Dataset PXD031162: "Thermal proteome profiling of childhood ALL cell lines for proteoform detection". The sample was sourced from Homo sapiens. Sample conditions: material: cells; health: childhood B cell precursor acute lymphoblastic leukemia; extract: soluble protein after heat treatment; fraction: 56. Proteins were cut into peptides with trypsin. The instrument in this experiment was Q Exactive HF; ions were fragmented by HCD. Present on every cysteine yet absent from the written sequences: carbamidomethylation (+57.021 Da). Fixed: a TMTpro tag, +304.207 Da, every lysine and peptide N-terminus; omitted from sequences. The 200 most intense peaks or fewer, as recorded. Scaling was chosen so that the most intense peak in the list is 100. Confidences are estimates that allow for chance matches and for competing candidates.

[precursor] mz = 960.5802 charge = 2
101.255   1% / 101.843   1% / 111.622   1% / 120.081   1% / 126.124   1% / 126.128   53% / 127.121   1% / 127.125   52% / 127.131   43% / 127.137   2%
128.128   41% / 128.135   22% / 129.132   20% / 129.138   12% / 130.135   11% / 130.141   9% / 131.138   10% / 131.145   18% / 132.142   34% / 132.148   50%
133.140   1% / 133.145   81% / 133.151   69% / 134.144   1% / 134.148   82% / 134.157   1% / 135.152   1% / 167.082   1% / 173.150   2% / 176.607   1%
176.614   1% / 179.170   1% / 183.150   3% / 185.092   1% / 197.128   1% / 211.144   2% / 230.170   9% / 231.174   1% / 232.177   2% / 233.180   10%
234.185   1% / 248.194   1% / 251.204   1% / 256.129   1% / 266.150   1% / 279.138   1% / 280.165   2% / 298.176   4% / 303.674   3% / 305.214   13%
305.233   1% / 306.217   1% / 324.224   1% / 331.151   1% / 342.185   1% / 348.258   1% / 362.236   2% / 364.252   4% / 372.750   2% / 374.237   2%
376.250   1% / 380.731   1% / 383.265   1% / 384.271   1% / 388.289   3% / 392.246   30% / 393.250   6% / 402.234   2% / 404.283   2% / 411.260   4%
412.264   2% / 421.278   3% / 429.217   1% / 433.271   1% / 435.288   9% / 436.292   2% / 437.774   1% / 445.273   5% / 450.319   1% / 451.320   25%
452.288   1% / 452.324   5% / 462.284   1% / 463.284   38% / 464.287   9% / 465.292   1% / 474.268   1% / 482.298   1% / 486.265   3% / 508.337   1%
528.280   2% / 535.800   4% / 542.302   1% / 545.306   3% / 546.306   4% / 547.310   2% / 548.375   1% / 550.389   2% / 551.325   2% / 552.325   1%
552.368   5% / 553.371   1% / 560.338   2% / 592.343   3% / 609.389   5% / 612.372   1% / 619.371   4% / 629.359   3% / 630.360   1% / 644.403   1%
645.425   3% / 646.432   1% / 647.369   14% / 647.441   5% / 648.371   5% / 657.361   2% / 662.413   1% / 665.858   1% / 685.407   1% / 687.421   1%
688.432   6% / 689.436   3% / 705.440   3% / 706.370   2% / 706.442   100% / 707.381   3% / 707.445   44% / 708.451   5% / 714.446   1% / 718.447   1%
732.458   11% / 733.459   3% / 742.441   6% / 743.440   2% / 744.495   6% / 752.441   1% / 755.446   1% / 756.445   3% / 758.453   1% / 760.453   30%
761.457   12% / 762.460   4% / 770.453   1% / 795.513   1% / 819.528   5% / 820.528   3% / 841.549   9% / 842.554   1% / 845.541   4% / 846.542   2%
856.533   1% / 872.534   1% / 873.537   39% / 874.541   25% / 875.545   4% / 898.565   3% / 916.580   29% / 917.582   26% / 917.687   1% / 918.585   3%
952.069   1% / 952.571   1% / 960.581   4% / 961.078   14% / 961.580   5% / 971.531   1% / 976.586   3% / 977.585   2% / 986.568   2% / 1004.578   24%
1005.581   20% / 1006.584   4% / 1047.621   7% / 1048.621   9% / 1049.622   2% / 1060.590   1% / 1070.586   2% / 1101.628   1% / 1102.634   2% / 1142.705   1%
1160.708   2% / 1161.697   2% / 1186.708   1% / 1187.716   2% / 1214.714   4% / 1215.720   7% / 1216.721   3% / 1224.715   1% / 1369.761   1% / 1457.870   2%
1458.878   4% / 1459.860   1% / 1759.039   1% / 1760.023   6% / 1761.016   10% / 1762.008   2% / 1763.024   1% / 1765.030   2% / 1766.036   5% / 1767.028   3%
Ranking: {"SAPSLLMPLPGTK": "99%"}
Mods: only the fixed ones; Elemental formula: C75[13C]14H152N16[15N]4O23S; Theoretical neutral mass: 1919.1411 Da; Matched intensity: 85%; Backbone bonds with an ion: 12 of 12; Taxon: Homo sapiens; Measured neutral mass: 1919.146 Da; Cleavage: one end was not made by the enzyme; Residues the ladder does not order: none
Identified fragments:
y1 451.320
y2 552.368
y3 609.389
y4 706.442
y5 819.528
y6 916.580
y7 1047.621
y8 1160.708
y11 1457.870
b1 392.246
b2 463.284
b3 560.338
b4 647.369
b5 760.453
b6 873.537
b7 1004.578
b8 1101.628
b9 1214.714
y4-H2O 688.432
y6-H2O 898.565
y12-NH3++ 756.445
b2-H2O 445.273
b4-H2O 629.359
b5-H2O 742.441
b7-H2O 986.568
a1 364.252
a2 435.288
a4 619.371
a5 732.458
a6 845.541
a7 976.586
prec-NH3++ 952.069
prec++ 960.581
PS-H2O internal 167.082
PL-CO internal 183.150
PS internal 185.092
PL internal 211.144
APS internal 256.129
PSL-H2O internal 280.165
PSL internal 298.176
LMP internal 342.185
PSLL internal 411.260
PSLLM internal 542.302
cleaved tag 305.214
reporter 126.124
reporter 126.128
reporter 127.121
reporter 127.125
reporter 127.131
reporter 127.137
reporter 128.128
reporter 128.135
reporter 129.132
reporter 129.138
reporter 130.135
reporter 130.141
reporter 131.138
reporter 131.145
reporter 132.142
reporter 132.148
reporter 133.140
reporter 133.145
reporter 133.151
reporter 134.144
reporter 134.148
reporter 134.157
reporter 135.152
cleaved tag 13C 306.217
b1 13C 393.250
PSLL internal 13C 412.264
a2 13C 436.292
y1 13C 452.324
b2 13C 464.287
b2 13C2 465.292
y2 13C 553.371
b4-H2O 13C 630.360
b4 13C 648.371
y4-H2O 13C 689.436
y4 13C 707.445
y4 13C2 708.451
a5 13C 733.459
b5-H2O 13C 743.440
b5 13C 761.457
b5 13C2 762.460
y5 13C 820.528
a6 13C 846.542
b6 13C 874.541
b6 13C2 875.545
y6 13C 917.582
y6 13C2 918.585
prec-NH3++ 13C 952.571
a7 13C 977.585
b7 13C 1005.581
b7 13C2 1006.584
b9 13C 1215.720
b9 13C2 1216.721
y11 13C 1458.878